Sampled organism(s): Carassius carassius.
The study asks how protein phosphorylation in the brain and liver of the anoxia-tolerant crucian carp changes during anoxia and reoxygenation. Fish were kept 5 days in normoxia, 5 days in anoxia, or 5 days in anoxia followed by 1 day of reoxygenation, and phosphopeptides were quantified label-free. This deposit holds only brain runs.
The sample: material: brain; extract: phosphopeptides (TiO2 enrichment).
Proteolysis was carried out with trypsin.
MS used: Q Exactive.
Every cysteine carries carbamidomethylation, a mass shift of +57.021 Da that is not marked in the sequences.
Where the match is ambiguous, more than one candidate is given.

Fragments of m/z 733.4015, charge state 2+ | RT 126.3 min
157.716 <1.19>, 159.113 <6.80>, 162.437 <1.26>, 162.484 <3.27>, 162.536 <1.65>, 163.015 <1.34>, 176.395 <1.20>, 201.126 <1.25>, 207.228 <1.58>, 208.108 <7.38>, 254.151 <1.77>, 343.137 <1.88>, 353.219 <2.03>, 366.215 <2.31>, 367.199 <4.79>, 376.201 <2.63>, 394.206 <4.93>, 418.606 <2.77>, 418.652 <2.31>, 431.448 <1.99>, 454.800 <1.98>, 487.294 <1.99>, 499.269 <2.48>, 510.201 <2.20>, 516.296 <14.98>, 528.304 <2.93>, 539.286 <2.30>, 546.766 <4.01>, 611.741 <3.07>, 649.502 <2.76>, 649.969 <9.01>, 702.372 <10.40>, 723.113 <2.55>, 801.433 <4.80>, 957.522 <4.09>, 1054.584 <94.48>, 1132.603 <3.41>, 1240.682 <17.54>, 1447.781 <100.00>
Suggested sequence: QPSVPGVVWPPFR
Est. probability: 99%
Modified residues: none; Chemical formula: C71H104N18O16; Intensity explained: 49%; Backbone bonds with an ion: 6 of 12; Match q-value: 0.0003; Order not fixed by the main ion series: Q1-P2, S3-V4, G6-V7, P10-R13
What each peak is: 208.11 is b2-H2O; 254.15 is int VPG; 353.22 is int VPGV; 394.21 is b4-H2O; 499.27 is y4-NH3; 516.30 is y4; 702.37 is y5; 801.43 is y6; 957.52 is y8; 1054.58 is y9; 1240.68 is y11